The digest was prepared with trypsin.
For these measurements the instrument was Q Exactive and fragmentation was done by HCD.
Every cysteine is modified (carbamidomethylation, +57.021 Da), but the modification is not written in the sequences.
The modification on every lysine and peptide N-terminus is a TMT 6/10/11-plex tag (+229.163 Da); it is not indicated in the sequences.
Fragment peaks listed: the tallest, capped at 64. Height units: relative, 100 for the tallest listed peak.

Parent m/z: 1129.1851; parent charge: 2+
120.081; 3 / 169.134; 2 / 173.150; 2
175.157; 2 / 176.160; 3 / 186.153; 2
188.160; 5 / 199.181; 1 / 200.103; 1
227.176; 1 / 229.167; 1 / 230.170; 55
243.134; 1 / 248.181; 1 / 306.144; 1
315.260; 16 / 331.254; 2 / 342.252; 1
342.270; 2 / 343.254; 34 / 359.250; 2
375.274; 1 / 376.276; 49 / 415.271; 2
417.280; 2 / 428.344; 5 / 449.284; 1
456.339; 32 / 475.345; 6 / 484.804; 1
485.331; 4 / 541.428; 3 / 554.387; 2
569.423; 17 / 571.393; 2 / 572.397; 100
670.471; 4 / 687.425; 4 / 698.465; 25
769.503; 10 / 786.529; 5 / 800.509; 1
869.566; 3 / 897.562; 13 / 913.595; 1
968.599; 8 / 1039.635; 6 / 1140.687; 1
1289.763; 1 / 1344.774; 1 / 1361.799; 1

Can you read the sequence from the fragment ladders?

Neutral mass 2256.356 Da (precursor m/z 1129.1851, 2+).

y series, read from the C-terminus, beginning at water plus a proton (19.018):
y1 376.276: +357.258 = K(+229.16)
y2 475.345: +99.069 = V
y3 572.397: +97.052 = P
y4 687.425: +115.028 = D
y5 800.509: +113.084 = L/I
y6 913.595: +113.086 = L/I
y? 1289.763: +376.168 = residues not identified by this step
The last y ion falls 967.60 short of MH+, which corresponds to residues not identified by this step

With a proton (1.007) as the starting point, the b ladder from the N-terminus reads:
b1 343.254: +342.247 = L/I with the terminal +229.16
b2 456.339: +113.085 = L/I
b3 569.423: +113.084 = L/I
b4 698.465: +129.042 = E
b5 769.503: +71.038 = A
b6 897.562: +128.059 = Q
b7 968.599: +71.037 = A
b8 1039.635: +71.036 = A
b9 1140.687: +101.052 = T
b11 1344.774: +204.087 = a gap that fits F + G (order open)

So far the sequence reads LLLEAQAAT<gap 204.087>LLDPVK, with masses in place of the unread parts. L is written for L/I.

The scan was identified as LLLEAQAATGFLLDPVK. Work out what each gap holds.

The gap of 204.087 is GF, calculated 204.090.
Total: 2256.350 Da calculated, 2256.356 Da from the precursor.

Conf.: 0.99
Peak labels: 376.276 (y1); 475.345 (y2); 572.397 (y3); 687.425 (y4); 800.509 (y5); 913.595 (y6); 1289.763 (y10); 343.254 (b1); 456.339 (b2); 569.423 (b3); 698.465 (b4); 769.503 (b5); 897.562 (b6); 968.599 (b7); 1039.635 (b8); 1140.687 (b9); 1344.774 (b11); 359.250 (y1-NH3); 554.387 (y3-H2O); 315.260 (a1); 428.344 (a2); 541.428 (a3); 670.471 (a4); 869.566 (a6); 199.181 (int(LL-CO)); 200.103 (int(AQ)); 227.176 (int(LL)); 243.134 (int(LE)); 306.144 (int(TGF)); 120.081 (Imm-F); 230.170 (cleaved tag)